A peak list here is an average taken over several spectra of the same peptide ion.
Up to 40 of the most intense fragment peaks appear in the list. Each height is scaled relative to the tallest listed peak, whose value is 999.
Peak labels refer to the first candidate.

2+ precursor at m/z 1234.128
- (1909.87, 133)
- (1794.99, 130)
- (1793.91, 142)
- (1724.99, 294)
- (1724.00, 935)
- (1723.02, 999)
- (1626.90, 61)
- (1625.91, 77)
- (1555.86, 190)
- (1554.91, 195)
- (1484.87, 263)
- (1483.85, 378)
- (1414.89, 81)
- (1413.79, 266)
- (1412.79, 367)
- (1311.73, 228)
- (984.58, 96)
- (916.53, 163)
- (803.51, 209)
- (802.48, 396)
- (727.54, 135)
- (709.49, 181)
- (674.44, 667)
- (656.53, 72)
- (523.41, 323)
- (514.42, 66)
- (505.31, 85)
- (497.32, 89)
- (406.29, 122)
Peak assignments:
802.48 → y8+
1311.73 → y13+
1412.79 → y14+
1483.85 → y15+
1554.91 → y16+
1625.91 → y17+
1793.91 → y19+
984.58 → b11+
727.54 → b8-H2O+
674.44 → y6+ or b7+
1723.02 → y18+ or b19+
803.51 → y8+ iso1
1413.79 → y14+ iso1
1484.87 → y15+ iso1
1555.86 → y16+ iso1
1626.90 → y17+ iso1
1794.99 → y19+ iso1
Possible peptides:
#1 SVSVSVDAPAAATEPAVLGAPSSMPR: strong
Formula: C105H175N29O37S
Bond coverage: 7 of 25

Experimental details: Source species: Zea mays. The experiment used HCD for fragmentation. Fragment tolerance: 0.5 m/z.